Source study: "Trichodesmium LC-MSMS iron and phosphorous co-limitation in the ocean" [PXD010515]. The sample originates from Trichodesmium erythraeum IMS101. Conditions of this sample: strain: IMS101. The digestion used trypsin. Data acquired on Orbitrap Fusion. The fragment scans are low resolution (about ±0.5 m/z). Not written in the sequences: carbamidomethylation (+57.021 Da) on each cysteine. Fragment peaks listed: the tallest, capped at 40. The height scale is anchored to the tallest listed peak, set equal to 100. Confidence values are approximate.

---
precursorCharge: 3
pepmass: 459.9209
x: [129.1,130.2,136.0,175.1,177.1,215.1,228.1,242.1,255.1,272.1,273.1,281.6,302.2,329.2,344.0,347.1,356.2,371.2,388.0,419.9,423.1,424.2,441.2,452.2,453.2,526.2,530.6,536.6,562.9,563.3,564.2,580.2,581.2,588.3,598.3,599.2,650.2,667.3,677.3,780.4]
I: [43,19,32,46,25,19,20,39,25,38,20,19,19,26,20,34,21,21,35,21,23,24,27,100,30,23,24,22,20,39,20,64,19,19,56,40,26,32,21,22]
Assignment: KVQIELSQYNR
Chance of being right: 99%
Modifications: none
Chemical formula: C60H100N18O19
Monoisotopic mass: 1376.7412 Da
Matched intensity: 45%
Bond coverage: 6 of 10
From protein: Sulfatase-modifying factor enzyme-like domain-containing protein (Tery_3524, Q10YR1)
Residues: 130-140
Stretches of unproven order: K1-V2, Q3-E5, Y9-N10
Labelled peaks:
y1: 175.1
y3: 452.2
y4: 580.2
y5: 667.3
y6: 780.4
b2: 228.1
b5: 598.3
y2-NH3: 272.1
y5-NH3: 650.2
a4: 441.2
b3 or b6²⁺: 356.2
Y immonium: 136.0
y3 M+1: 453.2
y4 M+1: 581.2